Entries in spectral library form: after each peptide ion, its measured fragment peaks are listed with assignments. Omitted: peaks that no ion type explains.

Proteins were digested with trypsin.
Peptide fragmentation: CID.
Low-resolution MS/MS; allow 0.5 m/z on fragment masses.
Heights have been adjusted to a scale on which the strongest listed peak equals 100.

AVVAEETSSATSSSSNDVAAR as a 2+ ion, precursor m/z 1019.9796
[1847.64,10%] (b(20)-NH3)
[1794.69,13%] (b(19) isotope)
[1793.64,20%] (b(19))
[1723.62,23%] (b(18) isotope)
[1722.65,29%] (b(18))
[1441.51,16%] (y(15) isotope)
[1440.47,16%] (y(15))
[1340.40,12%] (y(14) isotope)
[1339.51,23%] (y(14))
[1307.38,10%] (b(14))
[1253.41,19%] (y(13) isotope)
[1252.49,24%] (y(13))
[1203.52,20%] (b(13)-H2O isotope)
[1202.44,38%] (b(13)-H2O)
[1166.50,29%] (y(12) isotope)
[1165.45,48%] (y(12))
[1116.48,21%] (b(12)-H2O isotope)
[1115.41,37%] (b(12)-H2O)
[1094.44,73%] (y(11))
[1047.33,25%] (b(11) isotope)
[1046.28,37%] (b(11))
[1029.49,11%] (b(11)-H2O isotope)
[1028.32,19%] (b(11)-H2O)
[994.35,65%] (y(10) isotope)
[993.38,100%] (y(10))
[975.33,18%] (y(10)-H2O or y(20)-H2O 2+)
[946.36,10%] (b(10) isotope)
[945.33,21%] (b(10))
[907.26,63%] (y(9) isotope)
[906.32,93%] (y(9))
[885.38,12%] (y(18) 2+)
[874.30,11%] (b(9))
[856.29,20%] (b(9)-H2O)
[819.29,61%] (y(8))
[788.22,10%] (b(8) isotope)
[787.22,19%] (b(8))
[769.24,10%] (b(8)-H2O)
[733.27,32%] (y(7) isotope)
[732.33,64%] (y(7))
[700.24,22%] (b(7))
[682.34,11%] (b(7)-H2O)
[646.25,15%] (y(6) isotope)
[645.21,29%] (y(6))
[531.21,24%] (y(5))
[416.17,18%] (y(4))
[317.10,29%] (y(3))
Match confidence: 99%